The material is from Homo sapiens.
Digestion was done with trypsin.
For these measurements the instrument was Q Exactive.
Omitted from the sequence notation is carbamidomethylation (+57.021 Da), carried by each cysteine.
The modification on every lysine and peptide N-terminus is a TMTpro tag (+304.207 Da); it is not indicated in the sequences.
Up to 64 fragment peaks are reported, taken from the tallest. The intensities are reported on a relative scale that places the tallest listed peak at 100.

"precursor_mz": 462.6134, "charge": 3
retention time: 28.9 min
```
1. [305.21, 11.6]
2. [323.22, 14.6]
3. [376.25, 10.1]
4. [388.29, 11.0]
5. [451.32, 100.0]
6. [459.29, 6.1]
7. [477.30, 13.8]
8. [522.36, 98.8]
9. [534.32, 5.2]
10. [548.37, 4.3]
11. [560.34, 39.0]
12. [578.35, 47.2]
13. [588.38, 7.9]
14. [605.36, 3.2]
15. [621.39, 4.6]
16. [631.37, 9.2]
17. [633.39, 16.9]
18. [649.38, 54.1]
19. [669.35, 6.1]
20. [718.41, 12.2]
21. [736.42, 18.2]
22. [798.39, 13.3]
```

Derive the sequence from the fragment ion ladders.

The precursor ion at m/z 462.6134 carries charge 3+, so its neutral mass is 1384.818 Da.

b series, read from the N-terminus, starting from a proton (1.007):
b1 376.25: +375.24 = A with the terminal +304.21
b2 477.30: +101.05 = T
b3 578.35: +101.05 = T
b4 649.38: +71.03 = A
b5 736.42: +87.04 = S
Final b -> MH+ less water: 631.40 = residues left unassigned

From these steps alone: ATTAS<631.40>.

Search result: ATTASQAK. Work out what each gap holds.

Gap 631.40 -> QAK(tmtpro) (631.398)
Peptide mass: 1384.817 Da (calculated).

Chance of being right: 0.99
Assigned peaks:
- 305.21: intact tag
- 376.25: b1+
- 451.32: y1+
- 459.29: b2-H2O+
- 477.30: b2+
- 522.36: y2+
- 560.34: b3-H2O+
- 578.35: b3+
- 621.39: a4+
- 631.37: b4-H2O+
- 633.39: y3-NH3+
- 649.38: b4+
- 718.41: b5-H2O+
- 736.42: b5+